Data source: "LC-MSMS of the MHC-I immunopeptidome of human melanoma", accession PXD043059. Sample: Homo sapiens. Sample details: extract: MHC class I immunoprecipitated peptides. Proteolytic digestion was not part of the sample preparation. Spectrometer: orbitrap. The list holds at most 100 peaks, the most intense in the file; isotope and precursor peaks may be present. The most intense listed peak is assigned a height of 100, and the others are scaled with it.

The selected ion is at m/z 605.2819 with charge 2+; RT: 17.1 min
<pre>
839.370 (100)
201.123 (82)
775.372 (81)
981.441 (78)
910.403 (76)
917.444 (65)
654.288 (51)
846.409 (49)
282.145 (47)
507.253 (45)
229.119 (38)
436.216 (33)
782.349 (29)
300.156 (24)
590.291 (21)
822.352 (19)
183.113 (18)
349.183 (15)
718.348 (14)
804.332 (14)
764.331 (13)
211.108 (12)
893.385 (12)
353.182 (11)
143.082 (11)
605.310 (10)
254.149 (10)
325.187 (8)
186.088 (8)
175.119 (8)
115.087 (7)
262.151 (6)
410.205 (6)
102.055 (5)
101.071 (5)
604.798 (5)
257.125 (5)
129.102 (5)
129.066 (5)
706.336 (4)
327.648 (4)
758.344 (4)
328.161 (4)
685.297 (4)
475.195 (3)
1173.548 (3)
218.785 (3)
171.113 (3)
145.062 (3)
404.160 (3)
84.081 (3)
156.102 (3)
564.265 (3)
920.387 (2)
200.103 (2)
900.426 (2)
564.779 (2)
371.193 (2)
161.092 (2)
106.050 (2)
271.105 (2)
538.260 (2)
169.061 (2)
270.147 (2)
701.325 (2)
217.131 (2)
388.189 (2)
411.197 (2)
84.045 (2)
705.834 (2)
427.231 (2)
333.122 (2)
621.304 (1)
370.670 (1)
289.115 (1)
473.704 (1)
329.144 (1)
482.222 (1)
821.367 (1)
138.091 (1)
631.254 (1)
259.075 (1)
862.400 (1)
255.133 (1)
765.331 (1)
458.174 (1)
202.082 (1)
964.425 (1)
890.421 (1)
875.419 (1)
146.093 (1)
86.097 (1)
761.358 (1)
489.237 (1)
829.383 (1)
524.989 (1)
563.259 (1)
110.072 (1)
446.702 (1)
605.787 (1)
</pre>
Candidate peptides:
1. EVAAGQM[+15.9949]ASSSR, probability 99%
Elemental formula: C46H80N16O20S; Calculated monoisotopic mass: 1208.5456 Da; Precursor error: +3.1 ppm; Explained intensity: 85%; Backbone bonds with an ion: 10 of 11; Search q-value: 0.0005; Protein: Transforming acidic coiled-coil-containing protein 3 (TACC3, Q9Y6A5); Location: 321-332; Organism: Homo sapiens; Stretches of unproven order: E1-V2
Peak assignments:
84.045	immonium E-H2O
101.071	immonium Q
102.055	a1
115.087	AA-CO internal
129.066	AG internal
143.082	AA internal
171.113	VA internal
175.119	y1
186.088	GQ internal
200.103	AAG internal
201.123	a2
211.108	b2-H2O
229.119	b2
257.125	AGQ internal
262.151	y2
282.145	b3-H2O
300.156	b3
327.648	y6++
328.161	AAGQ internal
333.122	GQM[+15.9949] internal
349.183	y3
353.182	b4-H2O
371.193	b4
404.160	AGQM[+15.9949] internal
410.205	b5-H2O
436.216	y4
446.702	y9-H2O++
482.222	y10-H2O++
489.237	y5-H2O
507.253	y5
538.260	b6-H2O
590.291	y6-CH4SO
654.288	y6
685.297	b7-H2O
718.348	y7-CH4SO
764.331	y7-H2O
765.331	y7-H2O M+1
775.372	y8-CH4SO
782.349	y7
839.370	y8
846.409	y9-CH4SO
893.385	y9-NH3
910.403	y9
917.444	y10-CH4SO
964.425	y10-NH3
981.441	y10